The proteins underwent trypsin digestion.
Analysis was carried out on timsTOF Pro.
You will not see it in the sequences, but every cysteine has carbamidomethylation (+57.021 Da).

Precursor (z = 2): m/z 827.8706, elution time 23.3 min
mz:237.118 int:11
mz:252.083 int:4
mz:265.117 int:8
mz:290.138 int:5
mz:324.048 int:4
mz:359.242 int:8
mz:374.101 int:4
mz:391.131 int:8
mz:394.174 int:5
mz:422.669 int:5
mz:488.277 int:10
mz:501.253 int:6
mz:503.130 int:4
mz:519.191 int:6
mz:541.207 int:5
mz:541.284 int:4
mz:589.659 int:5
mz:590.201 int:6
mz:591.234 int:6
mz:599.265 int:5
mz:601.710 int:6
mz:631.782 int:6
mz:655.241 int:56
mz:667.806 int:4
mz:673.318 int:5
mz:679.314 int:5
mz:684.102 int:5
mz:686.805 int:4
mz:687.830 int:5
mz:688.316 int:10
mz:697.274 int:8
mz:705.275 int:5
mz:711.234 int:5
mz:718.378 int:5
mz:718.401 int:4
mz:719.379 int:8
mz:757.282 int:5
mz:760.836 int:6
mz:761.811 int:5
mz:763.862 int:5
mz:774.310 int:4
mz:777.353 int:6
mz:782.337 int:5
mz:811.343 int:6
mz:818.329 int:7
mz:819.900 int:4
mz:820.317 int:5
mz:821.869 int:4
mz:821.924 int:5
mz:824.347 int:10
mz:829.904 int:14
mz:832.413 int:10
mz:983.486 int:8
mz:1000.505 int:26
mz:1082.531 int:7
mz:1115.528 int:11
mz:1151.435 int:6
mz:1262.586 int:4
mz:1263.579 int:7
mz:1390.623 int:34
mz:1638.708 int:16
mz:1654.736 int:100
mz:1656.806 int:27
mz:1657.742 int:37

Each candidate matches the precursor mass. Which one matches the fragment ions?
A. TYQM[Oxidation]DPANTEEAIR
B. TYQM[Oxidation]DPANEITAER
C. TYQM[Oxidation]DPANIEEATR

A: TYQM[Oxidation]DPANTEEAIR.

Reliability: 0.99
Assignments:
359.242: y3+
488.277: y4+
718.378: y6+
832.413: y7+
1000.505: y9+
1115.528: y10+
1262.586: y11+
631.782: y11++
1390.623: y12+
777.353: y13++
265.117: b2+
655.241: b5+
983.486: y9-NH3+
686.805: y12-H2O++
1654.736: prec+
391.131: QM[Oxidation]D internal